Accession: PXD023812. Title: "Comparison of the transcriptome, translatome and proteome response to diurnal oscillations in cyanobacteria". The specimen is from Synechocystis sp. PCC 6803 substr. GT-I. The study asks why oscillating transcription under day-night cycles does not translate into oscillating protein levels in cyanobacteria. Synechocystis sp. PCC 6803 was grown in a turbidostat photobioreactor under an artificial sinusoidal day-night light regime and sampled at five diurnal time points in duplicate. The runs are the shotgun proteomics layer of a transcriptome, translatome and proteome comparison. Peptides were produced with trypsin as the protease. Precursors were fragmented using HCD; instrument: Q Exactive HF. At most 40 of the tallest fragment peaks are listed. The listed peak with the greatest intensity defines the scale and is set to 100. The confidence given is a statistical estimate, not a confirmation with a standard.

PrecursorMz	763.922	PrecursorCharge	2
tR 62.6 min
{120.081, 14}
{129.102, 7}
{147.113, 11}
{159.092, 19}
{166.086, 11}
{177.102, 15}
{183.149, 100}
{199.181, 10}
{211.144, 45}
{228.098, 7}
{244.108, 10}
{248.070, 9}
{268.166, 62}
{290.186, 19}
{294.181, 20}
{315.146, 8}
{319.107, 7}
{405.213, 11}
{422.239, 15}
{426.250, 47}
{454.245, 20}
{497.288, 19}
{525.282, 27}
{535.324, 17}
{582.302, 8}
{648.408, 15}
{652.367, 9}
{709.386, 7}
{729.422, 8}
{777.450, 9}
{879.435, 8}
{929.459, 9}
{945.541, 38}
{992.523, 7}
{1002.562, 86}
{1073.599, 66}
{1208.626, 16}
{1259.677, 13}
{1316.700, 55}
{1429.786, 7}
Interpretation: PLGWAGPAELLQFK (very high, 99%)
Modifications: none | Bonds covered: 12 of 13 | Source protein: Uncharacterized protein ssr3402 (ssr3402, P73836) | Location: 76-89 | Species: Synechocystis sp. | Precursor neutral mass: 1525.829 Da
Peaks accounted for: 183.149 a2, 1002.562 y9, 1073.599 y10, 268.166 b3, 1316.700 y12, 426.250 a4, 211.144 b2, 945.541 y8, 525.282 b5, 454.245 b4, 294.181 y2, 159.092 immonium W, 497.288 a5, 535.324 y4, 648.408 y5, 422.239 y3, 120.081 immonium F, 1259.677 y11, 405.213 y3-NH3, 147.113 y1, 244.108 int(GW), 777.450 y6, 652.367 int(PAELLQ), 582.302 b6, 879.435 b9, 315.146 int(GWA), 1429.786 y13, 992.523 b10, 129.102 y1-H2O